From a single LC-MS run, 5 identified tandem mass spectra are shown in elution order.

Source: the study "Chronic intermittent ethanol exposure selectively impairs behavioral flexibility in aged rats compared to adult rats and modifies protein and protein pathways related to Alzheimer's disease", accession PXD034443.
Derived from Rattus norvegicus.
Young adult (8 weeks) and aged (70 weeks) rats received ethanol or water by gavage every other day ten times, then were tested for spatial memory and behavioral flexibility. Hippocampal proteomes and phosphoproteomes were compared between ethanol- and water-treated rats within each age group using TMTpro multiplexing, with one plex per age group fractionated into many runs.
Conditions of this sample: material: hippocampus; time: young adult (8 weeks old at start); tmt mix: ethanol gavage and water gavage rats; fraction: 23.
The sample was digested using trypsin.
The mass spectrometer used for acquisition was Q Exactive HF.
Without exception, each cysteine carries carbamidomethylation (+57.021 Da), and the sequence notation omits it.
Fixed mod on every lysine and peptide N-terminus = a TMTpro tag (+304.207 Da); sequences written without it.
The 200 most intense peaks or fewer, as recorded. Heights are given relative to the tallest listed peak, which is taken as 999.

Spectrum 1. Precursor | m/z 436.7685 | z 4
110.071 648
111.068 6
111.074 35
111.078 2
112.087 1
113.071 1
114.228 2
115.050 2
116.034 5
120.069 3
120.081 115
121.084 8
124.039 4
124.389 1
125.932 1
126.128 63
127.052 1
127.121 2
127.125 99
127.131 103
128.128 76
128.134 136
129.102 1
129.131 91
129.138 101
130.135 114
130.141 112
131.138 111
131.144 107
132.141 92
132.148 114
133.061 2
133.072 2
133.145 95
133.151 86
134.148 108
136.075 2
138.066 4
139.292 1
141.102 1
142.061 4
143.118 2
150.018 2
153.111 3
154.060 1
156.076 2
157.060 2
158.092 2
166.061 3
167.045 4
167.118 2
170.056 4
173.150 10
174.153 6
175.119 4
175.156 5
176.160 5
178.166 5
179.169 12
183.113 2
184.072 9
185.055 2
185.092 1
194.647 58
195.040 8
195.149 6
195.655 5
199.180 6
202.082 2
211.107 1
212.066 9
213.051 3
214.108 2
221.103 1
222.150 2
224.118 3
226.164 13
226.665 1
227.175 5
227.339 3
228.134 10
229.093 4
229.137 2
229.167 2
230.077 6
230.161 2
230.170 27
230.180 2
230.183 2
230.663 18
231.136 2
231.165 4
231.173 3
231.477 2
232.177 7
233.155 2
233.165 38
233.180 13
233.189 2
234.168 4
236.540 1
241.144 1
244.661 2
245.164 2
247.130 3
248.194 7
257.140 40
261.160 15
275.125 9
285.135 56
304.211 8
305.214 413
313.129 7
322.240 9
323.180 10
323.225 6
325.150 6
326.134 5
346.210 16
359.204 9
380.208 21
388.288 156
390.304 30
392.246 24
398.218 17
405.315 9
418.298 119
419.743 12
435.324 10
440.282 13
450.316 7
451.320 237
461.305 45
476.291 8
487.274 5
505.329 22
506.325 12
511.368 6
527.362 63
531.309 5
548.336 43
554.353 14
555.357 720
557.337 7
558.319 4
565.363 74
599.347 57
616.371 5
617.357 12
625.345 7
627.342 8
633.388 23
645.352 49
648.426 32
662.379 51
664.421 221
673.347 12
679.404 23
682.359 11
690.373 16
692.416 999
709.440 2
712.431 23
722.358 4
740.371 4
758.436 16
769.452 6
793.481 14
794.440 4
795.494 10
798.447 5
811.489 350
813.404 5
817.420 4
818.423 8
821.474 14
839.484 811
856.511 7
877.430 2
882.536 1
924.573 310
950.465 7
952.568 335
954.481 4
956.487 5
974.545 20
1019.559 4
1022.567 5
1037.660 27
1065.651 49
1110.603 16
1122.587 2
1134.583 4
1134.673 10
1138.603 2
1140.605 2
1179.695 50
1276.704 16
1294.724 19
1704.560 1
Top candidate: IHHFIINNK (99%)
PTMs: only the fixed ones
Calculated monoisotopic mass: 1743.0441 Da
Order not shown by the fragments: none
Annotated peaks: 110.071 imm(H); 111.074 imm(H) M+1; 120.081 imm(F); 121.084 imm(F) M+1; 126.128 reporter; 127.121 reporter; 127.125 reporter; 127.131 reporter; 128.128 reporter; 128.134 reporter; 129.131 reporter; 129.138 reporter; 130.135 reporter; 130.141 reporter; 131.138 reporter; 131.144 reporter; 132.141 reporter; 132.148 reporter; 133.145 reporter; 133.151 reporter; 134.148 reporter; 199.180 internal II-28; 226.164 y1^2; 226.665 y1^2 M+1; 227.175 internal II; 228.134 internal IN; 229.093 internal NN; 229.137 internal IN M+1; 231.477 b3^3; 233.165 internal FI-28; 234.168 internal FI-28 M+1; 247.130 internal HH-28; 257.140 internal HF-28; 261.160 internal FI; 275.125 internal HH; 285.135 internal HF; 305.214 whole tag; 390.304 a1; 398.218 internal HFI; 418.298 b1; 451.320 y1; 527.362 a2; 548.336 y2-17; 555.357 b2; 565.363 y2; 662.379 y3-17; 664.421 a3; 679.404 y3; 692.416 b3; 811.489 a4; 821.474 b4-18; 839.484 b4; 924.573 a5; 952.568 b5; 1037.660 a6; 1065.651 b6; 1179.695 b7; 1276.704 b8-17

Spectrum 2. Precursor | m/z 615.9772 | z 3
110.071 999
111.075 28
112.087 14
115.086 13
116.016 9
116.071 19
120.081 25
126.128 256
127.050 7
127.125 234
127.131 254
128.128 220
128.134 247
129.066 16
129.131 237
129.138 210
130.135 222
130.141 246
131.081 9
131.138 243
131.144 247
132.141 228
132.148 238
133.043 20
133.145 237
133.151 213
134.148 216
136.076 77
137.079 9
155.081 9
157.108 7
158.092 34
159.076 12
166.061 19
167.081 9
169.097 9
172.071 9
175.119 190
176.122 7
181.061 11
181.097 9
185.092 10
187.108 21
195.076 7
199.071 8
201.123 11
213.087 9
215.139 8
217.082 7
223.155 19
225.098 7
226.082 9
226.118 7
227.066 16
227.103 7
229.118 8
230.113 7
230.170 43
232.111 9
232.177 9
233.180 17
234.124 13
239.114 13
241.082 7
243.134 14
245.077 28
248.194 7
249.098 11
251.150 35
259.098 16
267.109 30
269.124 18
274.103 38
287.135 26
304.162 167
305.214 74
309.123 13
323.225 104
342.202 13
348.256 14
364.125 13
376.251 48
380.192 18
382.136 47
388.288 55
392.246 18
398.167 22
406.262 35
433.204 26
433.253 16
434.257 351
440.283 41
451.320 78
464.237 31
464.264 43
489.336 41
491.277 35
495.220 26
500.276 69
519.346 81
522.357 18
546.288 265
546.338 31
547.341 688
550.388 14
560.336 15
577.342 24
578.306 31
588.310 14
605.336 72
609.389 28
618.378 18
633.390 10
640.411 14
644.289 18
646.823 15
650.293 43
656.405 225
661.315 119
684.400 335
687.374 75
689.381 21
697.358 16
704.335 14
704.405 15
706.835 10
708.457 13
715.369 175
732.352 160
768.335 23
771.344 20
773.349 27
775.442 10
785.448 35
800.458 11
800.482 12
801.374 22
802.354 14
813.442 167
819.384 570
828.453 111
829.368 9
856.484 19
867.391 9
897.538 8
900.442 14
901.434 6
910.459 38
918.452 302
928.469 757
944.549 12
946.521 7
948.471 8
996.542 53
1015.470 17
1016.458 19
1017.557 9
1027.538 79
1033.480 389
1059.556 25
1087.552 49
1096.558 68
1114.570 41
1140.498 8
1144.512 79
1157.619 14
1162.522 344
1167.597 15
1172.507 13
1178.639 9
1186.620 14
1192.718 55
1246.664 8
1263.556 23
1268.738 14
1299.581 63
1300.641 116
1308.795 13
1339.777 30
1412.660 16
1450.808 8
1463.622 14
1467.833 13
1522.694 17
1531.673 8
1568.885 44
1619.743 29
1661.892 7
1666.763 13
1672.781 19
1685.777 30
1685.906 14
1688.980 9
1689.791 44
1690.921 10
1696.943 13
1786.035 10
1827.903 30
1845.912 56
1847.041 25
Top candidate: ELHEDVSADLEER (99%)
PTMs: only the fixed ones
Calculated monoisotopic mass: 1844.9077 Da
From protein: Gem-associated protein 5 (Gemin5, D3ZGD0)
Order not shown by the fragments: none
Annotated peaks: 110.071 imm(H); 111.075 imm(H) M+1; 112.087 imm(R-17); 126.128 reporter; 127.125 reporter; 127.131 reporter; 128.128 reporter; 128.134 reporter; 129.131 reporter; 129.138 reporter; 130.135 reporter; 130.141 reporter; 131.081 internal SA-28; 131.138 reporter; 131.144 reporter; 132.141 reporter; 132.148 reporter; 133.145 reporter; 133.151 reporter; 134.148 reporter; 157.108 y1-18; 158.092 y1-17; 159.076 internal SA; 169.097 internal VS-18; 175.119 y1; 176.122 y1 M+1; 187.108 internal VS; 201.123 internal DL-28; 215.139 internal LE-28; 217.082 internal ED-28; 223.155 internal LH-28; 227.066 internal ED-18; 229.118 internal DL; 239.114 internal HE-28; 243.134 internal LE; 245.077 internal ED; 249.098 internal HE-18; 251.150 internal LH; 267.109 internal HE; 274.103 internal SAD; 287.135 y2-17; 304.162 y2; 305.214 whole tag; 364.125 internal HED-18; 380.192 internal LHE; 382.136 internal HED; 406.262 a1; 433.204 y3; 434.257 b1; 495.220 internal LHED; 519.346 a2; 546.288 y4; 547.341 b2; 644.289 y5-17; 650.293 y11^2; 656.405 a3; 661.315 y5; 684.400 b3; 706.835 y12^2; 732.352 y6; 785.448 a4; 801.374 y7-18; 802.354 y7-17; 813.442 b4; 819.384 y7; 900.442 y8-18; 901.434 y8-17; 910.459 b5-18; 918.452 y8; 928.469 b5; 1015.470 y9-18; 1016.458 y9-17; 1027.538 b6; 1033.480 y9; 1096.558 b7-18; 1114.570 b7; 1144.512 y10-18; 1162.522 y10; 1167.597 b8-18; 1299.581 y11; 1300.641 b9; 1412.660 y12; 1845.912 parent

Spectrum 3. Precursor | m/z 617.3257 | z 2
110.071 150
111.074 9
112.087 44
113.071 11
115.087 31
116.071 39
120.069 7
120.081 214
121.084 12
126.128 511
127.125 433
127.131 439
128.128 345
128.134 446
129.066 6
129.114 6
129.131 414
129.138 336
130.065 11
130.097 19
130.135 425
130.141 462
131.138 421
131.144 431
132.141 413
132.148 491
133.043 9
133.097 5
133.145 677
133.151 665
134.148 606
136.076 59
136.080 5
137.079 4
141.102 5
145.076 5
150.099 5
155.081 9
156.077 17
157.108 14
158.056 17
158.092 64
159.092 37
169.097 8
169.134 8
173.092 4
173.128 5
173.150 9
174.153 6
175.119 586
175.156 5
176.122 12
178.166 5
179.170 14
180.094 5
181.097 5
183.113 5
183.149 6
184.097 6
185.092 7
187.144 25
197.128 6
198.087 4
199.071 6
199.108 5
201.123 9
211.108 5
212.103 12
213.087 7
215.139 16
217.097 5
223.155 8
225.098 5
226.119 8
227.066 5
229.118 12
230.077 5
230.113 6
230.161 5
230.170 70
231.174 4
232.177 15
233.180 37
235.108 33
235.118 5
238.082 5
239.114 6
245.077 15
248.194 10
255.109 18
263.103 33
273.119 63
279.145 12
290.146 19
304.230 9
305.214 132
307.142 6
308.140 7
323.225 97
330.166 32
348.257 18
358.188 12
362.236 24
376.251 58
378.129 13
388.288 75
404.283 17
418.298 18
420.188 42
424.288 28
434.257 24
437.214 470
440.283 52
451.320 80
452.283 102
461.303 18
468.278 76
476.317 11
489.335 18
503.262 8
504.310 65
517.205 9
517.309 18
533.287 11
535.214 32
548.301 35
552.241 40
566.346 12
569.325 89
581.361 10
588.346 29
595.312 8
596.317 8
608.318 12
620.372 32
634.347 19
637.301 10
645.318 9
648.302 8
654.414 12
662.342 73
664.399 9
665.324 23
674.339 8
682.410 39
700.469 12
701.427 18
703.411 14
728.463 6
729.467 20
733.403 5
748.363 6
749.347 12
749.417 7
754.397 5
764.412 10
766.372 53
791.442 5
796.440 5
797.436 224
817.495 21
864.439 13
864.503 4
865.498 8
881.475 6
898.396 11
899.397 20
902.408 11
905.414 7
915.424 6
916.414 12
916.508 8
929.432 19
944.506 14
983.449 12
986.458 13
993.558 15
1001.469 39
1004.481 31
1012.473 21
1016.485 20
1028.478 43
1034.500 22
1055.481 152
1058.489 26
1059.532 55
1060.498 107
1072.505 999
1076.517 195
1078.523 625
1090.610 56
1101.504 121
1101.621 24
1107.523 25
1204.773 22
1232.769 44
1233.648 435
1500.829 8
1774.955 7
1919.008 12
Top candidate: YTLDFDR (99%)
PTMs: only the fixed ones
Calculated monoisotopic mass: 1232.6362 Da
Order not shown by the fragments: none
Annotated peaks: 112.087 imm(R-17); 120.081 imm(F); 121.084 imm(F) M+1; 126.128 reporter; 127.125 reporter; 127.131 reporter; 128.128 reporter; 128.134 reporter; 129.114 imm(R); 129.131 reporter; 129.138 reporter; 130.135 reporter; 130.141 reporter; 131.138 reporter; 131.144 reporter; 132.141 reporter; 132.148 reporter; 133.145 reporter; 133.151 reporter; 134.148 reporter; 136.076 imm(Y); 137.079 imm(Y) M+1; 157.108 y1-18; 158.092 y1-17; 175.119 y1; 176.122 y1 M+1; 273.119 y2-17; 290.146 y2; 305.214 whole tag; 330.166 internal TLD; 378.129 internal DFD; 420.188 y3-17; 437.214 y3; 440.283 a1; 468.278 b1; 535.214 y4-17; 552.241 y4; 569.325 b2; 608.318 parent-18^2; 648.302 y5-17; 654.414 a3; 664.399 b3-18; 665.324 y5; 682.410 b3; 748.363 y6-18; 749.347 y6-17; 766.372 y6; 797.436 b4; 916.508 a5; 944.506 b5; 1059.532 b6; 1233.648 parent

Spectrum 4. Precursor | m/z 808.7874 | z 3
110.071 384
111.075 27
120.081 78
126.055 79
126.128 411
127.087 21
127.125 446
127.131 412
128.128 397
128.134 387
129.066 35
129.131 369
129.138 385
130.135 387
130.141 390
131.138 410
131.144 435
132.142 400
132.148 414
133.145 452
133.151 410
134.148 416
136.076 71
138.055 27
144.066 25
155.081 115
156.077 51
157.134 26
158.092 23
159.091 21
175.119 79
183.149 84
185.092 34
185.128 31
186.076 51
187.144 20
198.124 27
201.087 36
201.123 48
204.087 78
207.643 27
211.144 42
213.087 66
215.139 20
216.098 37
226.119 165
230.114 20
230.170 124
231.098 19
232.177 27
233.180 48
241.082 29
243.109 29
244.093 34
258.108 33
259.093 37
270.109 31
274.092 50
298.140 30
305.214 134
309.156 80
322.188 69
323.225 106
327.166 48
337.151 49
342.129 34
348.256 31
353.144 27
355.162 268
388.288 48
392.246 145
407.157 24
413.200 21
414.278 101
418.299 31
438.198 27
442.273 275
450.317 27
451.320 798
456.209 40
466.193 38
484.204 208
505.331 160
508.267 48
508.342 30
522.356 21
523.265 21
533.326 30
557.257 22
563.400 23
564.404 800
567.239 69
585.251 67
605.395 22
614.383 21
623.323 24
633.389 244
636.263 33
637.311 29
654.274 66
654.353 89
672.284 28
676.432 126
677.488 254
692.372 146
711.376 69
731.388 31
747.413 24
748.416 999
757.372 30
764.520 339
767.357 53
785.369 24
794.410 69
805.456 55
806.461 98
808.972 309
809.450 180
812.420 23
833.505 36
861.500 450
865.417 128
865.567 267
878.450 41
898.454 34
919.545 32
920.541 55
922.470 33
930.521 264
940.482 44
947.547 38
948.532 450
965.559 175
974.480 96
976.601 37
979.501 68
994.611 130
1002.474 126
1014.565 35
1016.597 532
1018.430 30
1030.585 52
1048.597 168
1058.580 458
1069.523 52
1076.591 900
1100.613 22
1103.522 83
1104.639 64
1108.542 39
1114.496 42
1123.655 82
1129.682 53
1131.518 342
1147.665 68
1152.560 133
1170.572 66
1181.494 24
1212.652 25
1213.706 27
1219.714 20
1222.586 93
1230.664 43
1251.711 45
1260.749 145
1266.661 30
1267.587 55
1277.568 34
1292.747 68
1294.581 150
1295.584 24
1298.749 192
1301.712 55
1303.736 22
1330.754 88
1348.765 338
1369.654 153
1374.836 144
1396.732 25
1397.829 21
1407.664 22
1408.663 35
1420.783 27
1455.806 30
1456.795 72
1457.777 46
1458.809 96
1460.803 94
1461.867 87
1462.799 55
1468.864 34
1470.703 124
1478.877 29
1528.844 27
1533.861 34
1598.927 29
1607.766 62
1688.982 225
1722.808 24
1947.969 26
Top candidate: SLQDLSQPGAEETSLLK (99%)
PTMs: only the fixed ones
Calculated monoisotopic mass: 2423.3405 Da
Order not shown by the fragments: none
Annotated peaks: 126.128 reporter; 127.087 internal PG-28; 127.125 reporter; 127.131 reporter; 128.128 reporter; 128.134 reporter; 129.066 internal GA; 129.131 reporter; 129.138 reporter; 130.135 reporter; 130.141 reporter; 131.138 reporter; 131.144 reporter; 132.142 reporter; 132.148 reporter; 133.145 reporter; 133.151 reporter; 134.148 reporter; 155.081 internal PG; 198.124 internal QP-28; 201.087 internal AE; 201.123 internal LS; 213.087 internal ET-18; 216.098 internal SQ; 226.119 internal QP; 231.098 internal ET; 241.082 internal EE-18; 244.093 internal QD; 258.108 internal GAE; 259.093 internal EE; 305.214 whole tag; 355.162 internal PGAE; 392.246 b1; 451.320 y1; 484.204 internal PGAEE; 505.331 b2; 564.404 y2; 585.251 internal PGAEET; 605.395 a3; 633.389 b3; 677.488 y3; 731.388 b4-17; 748.416 b4; 764.520 y4; 833.505 a5; 861.500 b5; 865.567 y5; 920.541 a6; 930.521 b6-18; 948.532 b6; 976.601 y6-18; 994.611 y6; 1048.597 a7; 1058.580 b7-18; 1076.591 b7; 1123.655 y7; 1212.652 b9-18; 1230.664 b9; 1251.711 y9; 1301.712 b10; 1330.754 y10-18; 1348.765 y10; 1458.809 y11-18

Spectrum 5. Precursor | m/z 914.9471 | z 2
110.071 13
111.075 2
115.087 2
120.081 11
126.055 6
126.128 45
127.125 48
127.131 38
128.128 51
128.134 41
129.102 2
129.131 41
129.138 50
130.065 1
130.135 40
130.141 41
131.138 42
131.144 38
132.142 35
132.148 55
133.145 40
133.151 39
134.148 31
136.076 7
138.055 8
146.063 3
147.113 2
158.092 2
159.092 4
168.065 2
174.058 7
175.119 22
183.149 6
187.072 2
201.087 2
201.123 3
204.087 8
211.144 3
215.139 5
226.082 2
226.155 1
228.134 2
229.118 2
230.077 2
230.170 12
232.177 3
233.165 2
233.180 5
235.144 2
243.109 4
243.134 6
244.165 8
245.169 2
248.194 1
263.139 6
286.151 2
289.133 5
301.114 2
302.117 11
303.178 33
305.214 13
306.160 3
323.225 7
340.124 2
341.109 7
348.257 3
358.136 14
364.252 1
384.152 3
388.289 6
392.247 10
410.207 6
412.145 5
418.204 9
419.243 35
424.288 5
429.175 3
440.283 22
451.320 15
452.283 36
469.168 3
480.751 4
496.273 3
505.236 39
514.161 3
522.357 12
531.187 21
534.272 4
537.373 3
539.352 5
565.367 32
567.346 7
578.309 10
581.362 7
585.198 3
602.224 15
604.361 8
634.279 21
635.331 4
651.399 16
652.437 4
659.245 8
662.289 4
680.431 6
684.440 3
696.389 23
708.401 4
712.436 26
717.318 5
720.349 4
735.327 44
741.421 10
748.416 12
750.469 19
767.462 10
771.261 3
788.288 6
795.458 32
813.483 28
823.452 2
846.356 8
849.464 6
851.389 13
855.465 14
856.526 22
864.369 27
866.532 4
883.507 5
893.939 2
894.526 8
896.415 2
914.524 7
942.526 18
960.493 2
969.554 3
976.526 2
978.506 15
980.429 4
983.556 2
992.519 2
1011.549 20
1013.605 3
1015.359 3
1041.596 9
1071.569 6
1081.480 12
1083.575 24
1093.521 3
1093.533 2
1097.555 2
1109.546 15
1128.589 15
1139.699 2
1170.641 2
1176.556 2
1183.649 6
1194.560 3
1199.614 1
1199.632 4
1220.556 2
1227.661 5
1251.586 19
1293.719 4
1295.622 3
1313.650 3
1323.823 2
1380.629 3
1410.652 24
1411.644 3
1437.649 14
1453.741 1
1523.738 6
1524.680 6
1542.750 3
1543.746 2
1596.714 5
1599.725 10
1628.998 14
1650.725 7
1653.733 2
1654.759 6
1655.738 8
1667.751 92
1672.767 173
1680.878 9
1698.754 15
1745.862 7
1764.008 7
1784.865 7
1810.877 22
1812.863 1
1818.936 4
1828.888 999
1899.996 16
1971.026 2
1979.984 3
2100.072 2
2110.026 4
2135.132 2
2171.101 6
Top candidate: SGEGITEMWDIMR (90%)
PTMs: only the fixed ones
Calculated monoisotopic mass: 1827.8820 Da
From protein: Metabolism of cobalamin associated A (Mmaa, A0ABK0LT57)
Order not shown by the fragments: none
Annotated peaks: 126.128 reporter; 127.125 reporter; 127.131 reporter; 128.128 reporter; 128.134 reporter; 129.131 reporter; 129.138 reporter; 130.135 reporter; 130.141 reporter; 131.138 reporter; 131.144 reporter; 132.142 reporter; 132.148 reporter; 133.145 reporter; 133.151 reporter; 134.148 reporter; 158.092 y1-17; 159.092 imm(W); 175.119 y1; 289.133 y2-17; 305.214 whole tag; 306.160 y2; 364.252 a1; 392.247 b1; 419.243 y3; 534.272 y4; 578.309 b3; 635.331 b4; 720.349 y5; 748.416 b5; 849.464 b6; 851.389 y6; 960.493 b7-18; 978.506 b7; 980.429 y7; 1081.480 y8; 1109.546 b8; 1176.556 y9-18; 1194.560 y9; 1251.586 y10; 1295.622 b9; 1380.629 y11; 1410.652 b10; 1411.644 b10 M+1; 1437.649 y12; 1523.738 b11; 1828.888 parent